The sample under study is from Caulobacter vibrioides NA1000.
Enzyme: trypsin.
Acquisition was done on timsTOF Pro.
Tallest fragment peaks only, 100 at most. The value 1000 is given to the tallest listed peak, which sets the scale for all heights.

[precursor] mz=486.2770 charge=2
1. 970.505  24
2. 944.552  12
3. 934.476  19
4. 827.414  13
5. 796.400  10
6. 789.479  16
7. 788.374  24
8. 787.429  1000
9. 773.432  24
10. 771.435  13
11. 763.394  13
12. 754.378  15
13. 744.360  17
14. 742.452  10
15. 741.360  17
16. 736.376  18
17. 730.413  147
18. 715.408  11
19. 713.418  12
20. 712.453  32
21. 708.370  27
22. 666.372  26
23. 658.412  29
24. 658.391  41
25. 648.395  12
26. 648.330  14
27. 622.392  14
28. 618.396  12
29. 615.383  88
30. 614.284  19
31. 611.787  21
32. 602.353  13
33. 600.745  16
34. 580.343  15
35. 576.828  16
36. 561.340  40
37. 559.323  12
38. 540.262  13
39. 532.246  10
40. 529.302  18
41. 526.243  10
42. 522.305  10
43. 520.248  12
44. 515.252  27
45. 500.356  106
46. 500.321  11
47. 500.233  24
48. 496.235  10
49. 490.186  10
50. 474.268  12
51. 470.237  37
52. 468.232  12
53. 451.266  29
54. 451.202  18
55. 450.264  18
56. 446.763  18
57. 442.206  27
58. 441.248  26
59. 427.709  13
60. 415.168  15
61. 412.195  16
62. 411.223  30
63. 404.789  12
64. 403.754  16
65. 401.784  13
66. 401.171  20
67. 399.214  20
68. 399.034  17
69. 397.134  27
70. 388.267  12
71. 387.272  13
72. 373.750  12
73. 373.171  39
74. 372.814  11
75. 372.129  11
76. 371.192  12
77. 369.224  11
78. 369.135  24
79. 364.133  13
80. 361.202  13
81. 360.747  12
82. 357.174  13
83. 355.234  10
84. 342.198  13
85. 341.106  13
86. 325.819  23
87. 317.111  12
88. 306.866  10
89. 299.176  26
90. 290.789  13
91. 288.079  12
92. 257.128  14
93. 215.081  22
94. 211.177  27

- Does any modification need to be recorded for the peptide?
  None to report.

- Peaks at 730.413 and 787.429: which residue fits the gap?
  The gap is 57.016, which matches glycine (G), residue mass 57.021.

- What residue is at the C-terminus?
  Arginine [R].

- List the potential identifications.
  1. AIGDDLIVR, probability 0.99

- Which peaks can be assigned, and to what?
  357.174 (b4), 387.272 (y3), 500.356 (y4), 615.383 (y5), 730.413 (y6), 787.429 (y7)

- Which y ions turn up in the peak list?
  y3, y4, y5, y6 and y7.

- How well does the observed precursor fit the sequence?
  Taking 486.2796 as the calculated m/z, the error equals -5.4 ppm.

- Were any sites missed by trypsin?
  No missed sites.

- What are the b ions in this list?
  b4.